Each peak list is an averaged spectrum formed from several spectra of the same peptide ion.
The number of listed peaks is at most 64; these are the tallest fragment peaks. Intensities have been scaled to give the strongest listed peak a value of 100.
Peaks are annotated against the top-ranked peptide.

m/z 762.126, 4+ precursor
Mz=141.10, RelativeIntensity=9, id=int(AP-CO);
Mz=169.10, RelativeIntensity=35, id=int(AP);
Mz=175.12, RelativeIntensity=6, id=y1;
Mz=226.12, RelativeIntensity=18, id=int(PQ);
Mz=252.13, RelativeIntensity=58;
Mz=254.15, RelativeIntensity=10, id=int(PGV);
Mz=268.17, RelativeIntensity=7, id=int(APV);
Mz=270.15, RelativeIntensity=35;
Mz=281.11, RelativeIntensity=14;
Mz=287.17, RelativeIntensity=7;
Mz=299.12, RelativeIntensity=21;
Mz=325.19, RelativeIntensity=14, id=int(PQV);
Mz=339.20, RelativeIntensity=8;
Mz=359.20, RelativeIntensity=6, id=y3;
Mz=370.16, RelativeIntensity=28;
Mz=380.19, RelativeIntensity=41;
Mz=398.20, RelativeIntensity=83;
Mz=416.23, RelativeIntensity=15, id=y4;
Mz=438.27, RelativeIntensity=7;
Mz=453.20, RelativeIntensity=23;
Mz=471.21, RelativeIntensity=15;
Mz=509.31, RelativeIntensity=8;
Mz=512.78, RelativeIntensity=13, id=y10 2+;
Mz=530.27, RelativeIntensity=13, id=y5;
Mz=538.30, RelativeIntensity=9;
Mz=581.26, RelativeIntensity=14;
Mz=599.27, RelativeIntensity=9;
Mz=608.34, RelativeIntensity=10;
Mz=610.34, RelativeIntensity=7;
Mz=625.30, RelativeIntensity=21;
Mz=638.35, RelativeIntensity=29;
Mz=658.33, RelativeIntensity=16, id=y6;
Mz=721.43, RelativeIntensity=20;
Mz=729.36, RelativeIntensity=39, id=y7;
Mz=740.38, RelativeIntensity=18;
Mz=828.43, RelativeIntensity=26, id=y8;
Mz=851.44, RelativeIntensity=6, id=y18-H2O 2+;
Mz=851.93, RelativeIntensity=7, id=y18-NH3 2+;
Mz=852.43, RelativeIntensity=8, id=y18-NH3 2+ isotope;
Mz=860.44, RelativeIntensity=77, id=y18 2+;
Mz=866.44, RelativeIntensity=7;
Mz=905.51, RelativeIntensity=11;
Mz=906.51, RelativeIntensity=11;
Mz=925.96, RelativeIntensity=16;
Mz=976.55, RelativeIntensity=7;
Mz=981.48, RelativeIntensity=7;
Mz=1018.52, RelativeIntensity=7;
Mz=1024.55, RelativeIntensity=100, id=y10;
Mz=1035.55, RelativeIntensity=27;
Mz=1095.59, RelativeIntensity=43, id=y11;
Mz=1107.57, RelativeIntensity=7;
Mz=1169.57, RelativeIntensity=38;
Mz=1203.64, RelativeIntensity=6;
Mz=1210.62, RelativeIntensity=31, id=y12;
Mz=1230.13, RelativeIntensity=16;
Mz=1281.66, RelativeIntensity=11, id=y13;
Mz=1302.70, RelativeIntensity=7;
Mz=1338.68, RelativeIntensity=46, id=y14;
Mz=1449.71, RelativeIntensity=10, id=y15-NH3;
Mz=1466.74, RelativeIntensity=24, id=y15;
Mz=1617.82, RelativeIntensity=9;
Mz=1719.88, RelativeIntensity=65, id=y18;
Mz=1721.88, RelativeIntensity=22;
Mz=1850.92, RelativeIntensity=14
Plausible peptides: {"QAEQNPQVGQVM(+15.99)PGVQGADAPVVAQNGPSR": "90%"}
Bond coverage: 14 of 29; Order taken from the database: Q1-M12, P13-V15, P21-V22, P28-S29

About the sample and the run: The sample under study is from Escherichia coli. The spectra were recorded with HCD fragmentation.